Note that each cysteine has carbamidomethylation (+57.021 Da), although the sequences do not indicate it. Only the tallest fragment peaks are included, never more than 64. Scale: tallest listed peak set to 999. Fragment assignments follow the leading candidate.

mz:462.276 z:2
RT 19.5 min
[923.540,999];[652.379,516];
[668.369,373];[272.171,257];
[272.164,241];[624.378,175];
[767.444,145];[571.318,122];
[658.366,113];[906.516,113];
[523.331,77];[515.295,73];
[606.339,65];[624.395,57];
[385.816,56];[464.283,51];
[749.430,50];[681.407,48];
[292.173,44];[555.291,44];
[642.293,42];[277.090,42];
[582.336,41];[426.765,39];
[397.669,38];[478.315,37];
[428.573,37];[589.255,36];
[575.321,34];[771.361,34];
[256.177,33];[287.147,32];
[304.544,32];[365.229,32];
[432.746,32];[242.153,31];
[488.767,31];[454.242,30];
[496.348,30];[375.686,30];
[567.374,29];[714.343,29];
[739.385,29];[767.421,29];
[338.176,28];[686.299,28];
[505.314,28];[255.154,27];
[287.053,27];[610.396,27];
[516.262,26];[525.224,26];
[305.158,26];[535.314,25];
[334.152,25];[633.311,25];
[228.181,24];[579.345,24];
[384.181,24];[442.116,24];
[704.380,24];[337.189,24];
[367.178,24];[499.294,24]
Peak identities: 272.171 (y2+), 571.318 (y5+), 668.369 (y6+), 767.444 (y7+), 256.177 (b2+), 523.331 (b5+), 652.379 (b6+), 749.430 (b7+), 384.181 (y3-NH3+), 228.181 (a2+), 624.378 (a6+), 923.540 (parent+)
Top hit: RVPGLEPR
Estimated probability: 99%
Mods: none
Theoretical neutral mass: 922.5348 Da
Share of listed intensity explained: 57%
Bonds covered: 6 of 7
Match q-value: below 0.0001
Protein: Endonuclease/exonuclease/phosphatase family protein (CCNA_00557, A0A0H3C408)
Location: 103-110
Species: Caulobacter vibrioides
Measured neutral mass: 922.537 Da

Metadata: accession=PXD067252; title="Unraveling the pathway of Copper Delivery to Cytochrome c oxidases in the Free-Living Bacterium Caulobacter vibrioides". The sample originates from Caulobacter vibrioides NA1000. Sample details: strain: NA1000; material: whole cells. Digestion enzyme: trypsin. Which instrument? timsTOF Pro.